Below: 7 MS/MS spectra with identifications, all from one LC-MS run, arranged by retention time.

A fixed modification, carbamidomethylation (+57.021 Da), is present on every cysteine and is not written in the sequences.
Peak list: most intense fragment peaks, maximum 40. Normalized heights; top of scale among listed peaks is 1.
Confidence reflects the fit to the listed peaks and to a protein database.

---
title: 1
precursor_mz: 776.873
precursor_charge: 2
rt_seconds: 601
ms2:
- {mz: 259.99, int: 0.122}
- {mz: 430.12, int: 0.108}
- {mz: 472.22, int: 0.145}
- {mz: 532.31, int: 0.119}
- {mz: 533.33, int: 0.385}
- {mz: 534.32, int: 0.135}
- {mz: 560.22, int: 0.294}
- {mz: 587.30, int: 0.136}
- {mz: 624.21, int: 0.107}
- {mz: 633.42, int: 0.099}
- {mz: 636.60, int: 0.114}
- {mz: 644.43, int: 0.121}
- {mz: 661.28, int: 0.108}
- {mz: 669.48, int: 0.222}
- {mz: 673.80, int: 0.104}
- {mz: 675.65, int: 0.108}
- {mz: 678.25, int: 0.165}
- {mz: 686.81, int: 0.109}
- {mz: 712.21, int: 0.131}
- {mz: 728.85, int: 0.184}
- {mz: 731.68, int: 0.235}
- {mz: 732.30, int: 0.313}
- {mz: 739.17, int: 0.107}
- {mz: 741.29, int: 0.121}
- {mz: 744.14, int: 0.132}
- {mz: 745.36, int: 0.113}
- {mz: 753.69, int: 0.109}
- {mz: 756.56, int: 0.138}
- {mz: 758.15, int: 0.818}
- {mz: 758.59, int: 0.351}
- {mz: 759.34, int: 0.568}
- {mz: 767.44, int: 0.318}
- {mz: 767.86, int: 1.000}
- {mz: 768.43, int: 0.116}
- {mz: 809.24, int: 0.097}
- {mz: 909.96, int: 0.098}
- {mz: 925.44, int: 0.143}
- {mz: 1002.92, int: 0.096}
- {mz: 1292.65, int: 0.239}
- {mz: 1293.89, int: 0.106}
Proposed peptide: EQIEQQQHTQQR
Estimated probability: 90%
Runners-up: none found
Fragment assignments: 532.31 y4 | 669.48 y5 | 925.44 y7 | 756.56 b6 | 472.22 a4 | 767.86 prec-H2O^2

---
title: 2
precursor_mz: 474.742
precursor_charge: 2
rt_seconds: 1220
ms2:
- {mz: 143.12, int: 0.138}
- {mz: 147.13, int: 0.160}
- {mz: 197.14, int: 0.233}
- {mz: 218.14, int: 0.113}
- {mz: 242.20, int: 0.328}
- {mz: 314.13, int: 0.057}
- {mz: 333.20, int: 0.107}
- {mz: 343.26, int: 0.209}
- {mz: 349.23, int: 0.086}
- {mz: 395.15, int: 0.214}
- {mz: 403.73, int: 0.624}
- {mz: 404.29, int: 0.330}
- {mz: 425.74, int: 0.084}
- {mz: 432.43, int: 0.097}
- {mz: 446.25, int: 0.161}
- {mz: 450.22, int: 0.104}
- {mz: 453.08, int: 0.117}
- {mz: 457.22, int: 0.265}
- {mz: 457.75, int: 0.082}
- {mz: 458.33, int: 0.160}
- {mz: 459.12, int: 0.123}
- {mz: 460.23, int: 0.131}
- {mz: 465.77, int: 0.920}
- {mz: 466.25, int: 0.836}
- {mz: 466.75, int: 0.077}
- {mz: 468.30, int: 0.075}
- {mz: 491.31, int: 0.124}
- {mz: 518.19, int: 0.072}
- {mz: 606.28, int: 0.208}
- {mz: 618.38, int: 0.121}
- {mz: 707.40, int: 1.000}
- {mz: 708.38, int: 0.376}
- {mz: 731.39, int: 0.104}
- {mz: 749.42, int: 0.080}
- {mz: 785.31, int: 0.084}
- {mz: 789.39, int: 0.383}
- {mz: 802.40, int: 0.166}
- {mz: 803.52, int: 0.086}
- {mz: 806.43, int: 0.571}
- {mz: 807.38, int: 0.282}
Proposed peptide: AAVTQEMAK
Estimated probability: 99%
Runners-up: none found
Fragment assignments: 147.13 y1 | 218.14 y2 | 349.23 y3 | 606.28 y5 | 707.40 y6 | 806.43 y7 | 403.73 y7^2 | 143.12 b2 | 242.20 b3 | 343.26 b4 | 731.39 b7 | 802.40 b8 | 460.23 y4-H2O | 789.39 y7-NH3 | 785.31 b8-NH3 | 465.77 prec-H2O^2 | 708.38 y6 13C | 803.52 b8 13C | 807.38 y7 13C

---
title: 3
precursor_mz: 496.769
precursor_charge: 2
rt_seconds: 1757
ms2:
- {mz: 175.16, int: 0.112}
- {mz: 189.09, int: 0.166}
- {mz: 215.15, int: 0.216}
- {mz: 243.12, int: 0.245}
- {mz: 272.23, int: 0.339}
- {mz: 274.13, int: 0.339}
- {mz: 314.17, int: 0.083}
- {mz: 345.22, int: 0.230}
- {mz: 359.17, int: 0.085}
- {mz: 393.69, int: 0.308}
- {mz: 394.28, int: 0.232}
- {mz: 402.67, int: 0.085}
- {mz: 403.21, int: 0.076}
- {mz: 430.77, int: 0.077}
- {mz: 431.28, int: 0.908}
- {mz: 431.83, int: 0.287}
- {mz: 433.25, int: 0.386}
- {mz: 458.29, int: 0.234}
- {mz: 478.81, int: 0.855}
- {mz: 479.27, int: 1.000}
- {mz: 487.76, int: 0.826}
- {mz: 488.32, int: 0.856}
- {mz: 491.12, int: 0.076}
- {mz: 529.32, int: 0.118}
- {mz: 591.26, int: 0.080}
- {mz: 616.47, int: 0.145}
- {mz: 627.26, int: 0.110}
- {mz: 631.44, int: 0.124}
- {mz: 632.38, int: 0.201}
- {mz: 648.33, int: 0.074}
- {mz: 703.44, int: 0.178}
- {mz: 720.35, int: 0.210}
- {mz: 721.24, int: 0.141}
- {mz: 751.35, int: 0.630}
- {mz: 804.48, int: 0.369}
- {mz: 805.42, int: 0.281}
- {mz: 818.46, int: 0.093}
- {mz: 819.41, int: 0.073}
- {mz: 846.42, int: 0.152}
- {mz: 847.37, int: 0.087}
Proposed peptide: TSTSSALAVR
Estimated probability: 99%
Runners-up: none found
Fragment assignments: 175.16 y1 | 274.13 y2 | 345.22 y3 | 458.29 y4 | 529.32 y5 | 616.47 y6 | 703.44 y7 | 804.48 y8 | 402.67 y8^2 | 189.09 b2 | 648.33 b7 | 818.46 b9 | 359.17 b4-H2O | 487.76 prec-H2O^2

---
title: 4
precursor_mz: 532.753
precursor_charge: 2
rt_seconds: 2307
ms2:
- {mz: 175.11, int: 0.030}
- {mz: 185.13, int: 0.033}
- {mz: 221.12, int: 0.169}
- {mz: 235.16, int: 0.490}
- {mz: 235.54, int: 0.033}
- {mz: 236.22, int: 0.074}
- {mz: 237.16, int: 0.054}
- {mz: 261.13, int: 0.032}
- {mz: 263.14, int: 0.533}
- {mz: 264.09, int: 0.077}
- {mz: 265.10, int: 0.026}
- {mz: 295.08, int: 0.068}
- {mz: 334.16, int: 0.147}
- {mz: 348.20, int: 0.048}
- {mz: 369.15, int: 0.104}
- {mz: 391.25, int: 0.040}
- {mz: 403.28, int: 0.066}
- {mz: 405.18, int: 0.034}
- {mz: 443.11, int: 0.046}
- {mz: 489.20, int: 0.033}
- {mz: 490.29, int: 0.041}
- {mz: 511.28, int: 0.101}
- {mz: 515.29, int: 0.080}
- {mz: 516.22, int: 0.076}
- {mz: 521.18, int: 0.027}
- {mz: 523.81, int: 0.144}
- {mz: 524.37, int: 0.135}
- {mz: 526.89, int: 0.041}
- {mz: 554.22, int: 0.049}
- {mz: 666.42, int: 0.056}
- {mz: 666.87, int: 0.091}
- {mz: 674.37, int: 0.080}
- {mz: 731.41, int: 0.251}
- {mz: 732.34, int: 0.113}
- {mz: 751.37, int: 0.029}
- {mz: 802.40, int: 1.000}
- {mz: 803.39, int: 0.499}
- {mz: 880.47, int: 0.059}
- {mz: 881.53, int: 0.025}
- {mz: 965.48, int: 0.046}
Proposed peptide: VYAGYYSGGK
Estimated probability: 99%
Runners-up: none found
Fragment assignments: 261.13 y3 | 348.20 y4 | 511.28 y5 | 674.37 y6 | 731.41 y7 | 802.40 y8 | 965.48 y9 | 263.14 b2 | 334.16 b3 | 391.25 b4 | 554.22 b5 | 235.16 a2 | 523.81 prec-H2O^2 | 732.34 y7 13C | 803.39 y8 13C

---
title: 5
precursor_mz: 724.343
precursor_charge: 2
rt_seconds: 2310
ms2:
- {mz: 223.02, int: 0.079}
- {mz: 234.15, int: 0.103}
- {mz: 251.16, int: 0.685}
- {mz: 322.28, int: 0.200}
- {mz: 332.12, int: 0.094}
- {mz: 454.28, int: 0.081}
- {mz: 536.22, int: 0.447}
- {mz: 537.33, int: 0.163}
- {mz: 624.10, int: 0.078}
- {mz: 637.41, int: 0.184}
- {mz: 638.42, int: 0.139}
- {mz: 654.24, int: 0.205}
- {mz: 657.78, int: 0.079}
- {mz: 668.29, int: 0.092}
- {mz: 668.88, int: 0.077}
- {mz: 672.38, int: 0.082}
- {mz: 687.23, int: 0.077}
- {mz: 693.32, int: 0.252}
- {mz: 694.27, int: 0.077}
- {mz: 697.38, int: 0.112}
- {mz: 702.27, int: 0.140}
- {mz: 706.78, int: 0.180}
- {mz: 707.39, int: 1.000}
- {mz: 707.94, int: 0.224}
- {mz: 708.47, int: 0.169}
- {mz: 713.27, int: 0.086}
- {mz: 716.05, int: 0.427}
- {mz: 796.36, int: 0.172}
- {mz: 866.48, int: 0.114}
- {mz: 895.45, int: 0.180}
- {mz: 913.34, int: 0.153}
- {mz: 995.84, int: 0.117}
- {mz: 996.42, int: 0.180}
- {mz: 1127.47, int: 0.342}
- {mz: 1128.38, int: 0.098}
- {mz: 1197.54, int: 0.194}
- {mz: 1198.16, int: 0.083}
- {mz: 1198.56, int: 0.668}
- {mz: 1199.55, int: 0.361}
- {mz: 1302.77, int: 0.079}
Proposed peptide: LHAMEAASTPYEK
Estimated probability: 99%
Runners-up: none found
Fragment assignments: 536.22 y4 | 637.41 y5 | 866.48 y8 | 1197.54 y11 | 251.16 b2 | 322.28 b3 | 234.15 b2-NH3 | 223.02 a2 | 707.39 y6-NH3 or b7-NH3 | 537.33 y4 13C

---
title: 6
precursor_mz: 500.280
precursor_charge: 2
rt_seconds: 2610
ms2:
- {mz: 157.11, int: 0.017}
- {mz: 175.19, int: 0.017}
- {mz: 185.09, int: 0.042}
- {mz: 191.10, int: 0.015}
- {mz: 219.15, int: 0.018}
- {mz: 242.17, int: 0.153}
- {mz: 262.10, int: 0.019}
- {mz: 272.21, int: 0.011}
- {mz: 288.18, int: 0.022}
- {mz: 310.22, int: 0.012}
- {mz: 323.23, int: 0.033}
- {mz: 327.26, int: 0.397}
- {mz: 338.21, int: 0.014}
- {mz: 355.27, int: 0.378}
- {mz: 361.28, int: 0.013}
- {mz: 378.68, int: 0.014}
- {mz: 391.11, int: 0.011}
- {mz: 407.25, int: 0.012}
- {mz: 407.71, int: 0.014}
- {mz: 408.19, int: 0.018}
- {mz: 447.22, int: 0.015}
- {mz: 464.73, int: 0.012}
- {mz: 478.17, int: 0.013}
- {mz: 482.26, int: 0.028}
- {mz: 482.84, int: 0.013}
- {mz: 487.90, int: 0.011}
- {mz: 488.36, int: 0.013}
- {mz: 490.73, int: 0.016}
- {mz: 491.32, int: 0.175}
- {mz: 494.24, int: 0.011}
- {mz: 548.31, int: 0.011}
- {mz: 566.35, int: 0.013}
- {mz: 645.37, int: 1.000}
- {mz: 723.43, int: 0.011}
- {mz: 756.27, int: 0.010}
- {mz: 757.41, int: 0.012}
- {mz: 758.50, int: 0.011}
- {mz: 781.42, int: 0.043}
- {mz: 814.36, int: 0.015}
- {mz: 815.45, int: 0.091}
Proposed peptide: LAGLPTGQSR
Estimated probability: 99%
Runners-up: none found
Fragment assignments: 645.37 y6 | 323.23 y6^2 | 815.45 y8 | 185.09 b2 | 242.17 b3 | 355.27 b4 | 327.26 a4 | 491.32 prec-H2O^2

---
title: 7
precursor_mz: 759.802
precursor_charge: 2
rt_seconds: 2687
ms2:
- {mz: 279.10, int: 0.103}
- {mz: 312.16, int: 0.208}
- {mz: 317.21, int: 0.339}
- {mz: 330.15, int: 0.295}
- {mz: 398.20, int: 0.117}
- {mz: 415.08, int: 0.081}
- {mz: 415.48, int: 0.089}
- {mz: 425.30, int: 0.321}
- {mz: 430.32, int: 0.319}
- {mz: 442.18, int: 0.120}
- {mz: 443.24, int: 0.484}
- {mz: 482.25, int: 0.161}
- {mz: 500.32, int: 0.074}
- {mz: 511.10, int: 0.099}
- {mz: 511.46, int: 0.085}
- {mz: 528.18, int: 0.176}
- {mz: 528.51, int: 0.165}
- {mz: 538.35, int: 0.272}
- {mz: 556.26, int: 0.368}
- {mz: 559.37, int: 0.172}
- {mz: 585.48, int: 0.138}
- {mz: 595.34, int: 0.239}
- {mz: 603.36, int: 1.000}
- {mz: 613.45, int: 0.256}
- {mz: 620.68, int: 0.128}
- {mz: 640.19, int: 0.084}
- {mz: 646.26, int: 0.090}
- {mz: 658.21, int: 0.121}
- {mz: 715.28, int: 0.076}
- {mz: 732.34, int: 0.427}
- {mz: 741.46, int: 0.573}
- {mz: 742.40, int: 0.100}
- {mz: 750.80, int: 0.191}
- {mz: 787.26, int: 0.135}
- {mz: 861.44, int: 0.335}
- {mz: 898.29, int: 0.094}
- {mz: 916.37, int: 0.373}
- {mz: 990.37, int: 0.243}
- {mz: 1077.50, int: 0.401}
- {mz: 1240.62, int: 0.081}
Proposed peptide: YDYSEEEPQCAK
Estimated probability: 99%
Runners-up: none found
Fragment assignments: 603.36 y5 | 732.34 y6 | 861.44 y7 | 990.37 y8 | 1077.50 y9 | 1240.62 y10 | 279.10 b2 | 442.18 b3 | 658.21 b5 | 787.26 b6 | 916.37 b7 | 715.28 y6-NH3 | 511.10 b4-H2O | 640.19 b5-H2O | 898.29 b7-H2O | 750.80 prec-H2O^2

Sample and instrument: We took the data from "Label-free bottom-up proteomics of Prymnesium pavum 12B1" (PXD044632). The sample material stems from Prymnesium parvum. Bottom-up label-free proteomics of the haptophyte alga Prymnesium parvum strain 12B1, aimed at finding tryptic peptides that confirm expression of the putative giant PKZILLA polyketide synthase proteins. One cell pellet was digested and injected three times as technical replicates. Cleaved with trypsin. MS2 spectra: CID, acquired on Orbitrap Fusion. Fragments were measured at unit resolution, so match them within 0.5 m/z.